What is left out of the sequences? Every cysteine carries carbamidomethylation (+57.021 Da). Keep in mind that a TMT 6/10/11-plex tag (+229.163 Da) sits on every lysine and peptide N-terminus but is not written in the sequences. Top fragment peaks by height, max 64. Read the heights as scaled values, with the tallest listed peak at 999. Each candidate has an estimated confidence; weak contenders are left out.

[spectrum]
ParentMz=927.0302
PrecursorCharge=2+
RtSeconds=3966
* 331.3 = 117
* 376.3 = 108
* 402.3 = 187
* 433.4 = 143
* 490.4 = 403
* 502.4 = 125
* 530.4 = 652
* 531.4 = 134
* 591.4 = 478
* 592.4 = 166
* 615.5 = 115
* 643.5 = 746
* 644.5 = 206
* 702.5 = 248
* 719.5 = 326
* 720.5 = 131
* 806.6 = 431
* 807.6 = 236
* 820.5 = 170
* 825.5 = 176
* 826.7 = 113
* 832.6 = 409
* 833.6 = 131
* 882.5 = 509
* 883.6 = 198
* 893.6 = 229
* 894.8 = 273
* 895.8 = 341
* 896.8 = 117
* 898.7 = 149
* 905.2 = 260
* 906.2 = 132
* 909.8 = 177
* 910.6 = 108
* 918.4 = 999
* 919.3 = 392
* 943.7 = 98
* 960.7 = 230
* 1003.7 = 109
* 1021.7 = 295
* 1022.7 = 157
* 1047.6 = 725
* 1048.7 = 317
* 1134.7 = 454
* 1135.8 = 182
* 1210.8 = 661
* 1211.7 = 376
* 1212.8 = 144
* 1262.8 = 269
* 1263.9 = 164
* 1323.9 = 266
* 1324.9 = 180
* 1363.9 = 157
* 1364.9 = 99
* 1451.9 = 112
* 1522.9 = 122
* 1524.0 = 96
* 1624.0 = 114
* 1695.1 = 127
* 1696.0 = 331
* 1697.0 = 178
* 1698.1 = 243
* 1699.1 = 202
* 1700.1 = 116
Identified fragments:
- b1, 331.3
- y1, 376.3
- b2, 402.3
- y2, 433.4
- y3, 490.4
- a3, 502.4
- b3, 530.4
- b3 iso1, 531.4
- y4, 591.4
- y4 iso1, 592.4
- a4, 615.5
- b4, 643.5
- b4 iso1, 644.5
- y5-NH3, 702.5
- y5, 719.5
- y5 iso1, 720.5
- b5, 806.6
- b5 iso1, 807.6
- y6, 832.6
- y6 iso1, 833.6
- b6, 893.6
- prec-H2O^2, 918.4
- y7-NH3, 943.7
- y7, 960.7
- b7-H2O, 1003.7
- b7, 1021.7
- b7 iso1, 1022.7
- y8, 1047.6
- y8 iso1, 1048.7
- b8, 1134.7
- b8 iso1, 1135.8
- y9, 1210.8
- y9 iso1, 1211.7
- b9, 1262.8
- b9 iso1, 1263.9
- y10, 1323.9
- y10 iso1, 1324.9
- b10, 1363.9
- b10 iso1, 1364.9
- y11, 1451.9
- y12, 1522.9
- y12 iso1, 1524.0
Best candidate: TAQIYSQIQTGGK, probability 0.99
Modified residues: only the fixed ones | Formula: C76[13C]8H139N19[15N]2O25 | Error: -0.1 ppm | Cleavages seen: 12 of 12 | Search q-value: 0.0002 | Observed mass: 1852.046 Da

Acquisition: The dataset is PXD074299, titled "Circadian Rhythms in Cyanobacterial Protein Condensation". Source species: Synechococcus elongatus PCC 7942 = FACHB-805. The sample was digested using trypsin. Acquisition: CID on Orbitrap Fusion Lumos. Fragment masses are of low resolution, good to about 0.5 m/z.